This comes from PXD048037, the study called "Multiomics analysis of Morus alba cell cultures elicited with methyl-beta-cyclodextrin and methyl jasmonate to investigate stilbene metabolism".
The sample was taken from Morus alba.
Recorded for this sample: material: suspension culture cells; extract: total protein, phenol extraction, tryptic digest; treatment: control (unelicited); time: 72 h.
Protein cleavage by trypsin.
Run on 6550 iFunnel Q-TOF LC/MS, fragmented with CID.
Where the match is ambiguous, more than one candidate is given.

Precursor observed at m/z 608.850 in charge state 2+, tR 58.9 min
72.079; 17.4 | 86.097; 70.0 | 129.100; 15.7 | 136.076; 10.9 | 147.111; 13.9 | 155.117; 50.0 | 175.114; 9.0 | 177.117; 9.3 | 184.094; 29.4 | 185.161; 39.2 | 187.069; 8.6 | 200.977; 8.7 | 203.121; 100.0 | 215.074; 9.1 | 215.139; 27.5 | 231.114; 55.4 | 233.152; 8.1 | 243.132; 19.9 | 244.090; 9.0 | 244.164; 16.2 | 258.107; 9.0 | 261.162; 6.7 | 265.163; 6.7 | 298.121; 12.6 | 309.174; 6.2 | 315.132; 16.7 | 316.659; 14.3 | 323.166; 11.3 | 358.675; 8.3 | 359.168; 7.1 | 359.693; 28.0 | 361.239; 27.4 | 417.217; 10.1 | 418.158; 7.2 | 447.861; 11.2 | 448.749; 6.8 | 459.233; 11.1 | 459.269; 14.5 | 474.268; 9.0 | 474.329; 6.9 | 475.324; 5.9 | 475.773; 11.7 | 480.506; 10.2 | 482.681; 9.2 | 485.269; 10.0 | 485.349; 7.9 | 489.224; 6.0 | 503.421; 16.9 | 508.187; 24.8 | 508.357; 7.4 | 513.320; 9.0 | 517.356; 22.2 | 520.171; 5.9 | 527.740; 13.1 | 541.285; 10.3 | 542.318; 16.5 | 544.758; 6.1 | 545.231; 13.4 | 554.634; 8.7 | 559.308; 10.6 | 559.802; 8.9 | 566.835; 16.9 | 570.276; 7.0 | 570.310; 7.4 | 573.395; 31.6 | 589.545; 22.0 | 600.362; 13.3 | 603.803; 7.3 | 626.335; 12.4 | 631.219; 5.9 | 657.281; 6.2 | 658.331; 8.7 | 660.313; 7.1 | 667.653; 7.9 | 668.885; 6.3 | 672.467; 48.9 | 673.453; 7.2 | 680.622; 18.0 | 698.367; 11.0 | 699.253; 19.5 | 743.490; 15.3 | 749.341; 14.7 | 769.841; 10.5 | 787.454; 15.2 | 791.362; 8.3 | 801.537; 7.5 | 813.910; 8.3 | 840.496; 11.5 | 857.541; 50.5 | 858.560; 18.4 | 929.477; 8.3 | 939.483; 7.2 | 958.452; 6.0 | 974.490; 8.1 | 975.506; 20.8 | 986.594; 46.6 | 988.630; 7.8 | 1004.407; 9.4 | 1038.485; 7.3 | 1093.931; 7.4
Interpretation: VMEGGAVVLTLK
Confidence: 99%
Modified residues: none
Chemical formula: C54H97N13O16S
Explained intensity: 36%
Bonds covered: 9 of 11
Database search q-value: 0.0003
Precursor neutral mass: 1215.685 Da
Residues the ladder does not order: T10-L11
Matched peaks:
203.121: a2
86.097: imm(L/I)
231.114: b2
857.541: y9
672.467: y6
986.594: y10
573.395: y5
361.239: y3
72.079: imm(V)
129.100: y1-H2O
743.490: y7
147.111: y1
545.231: b6
840.496: y9-NH3
559.308: y11 2+
244.090: internal EGG
939.483: b10-H2O
474.329: y4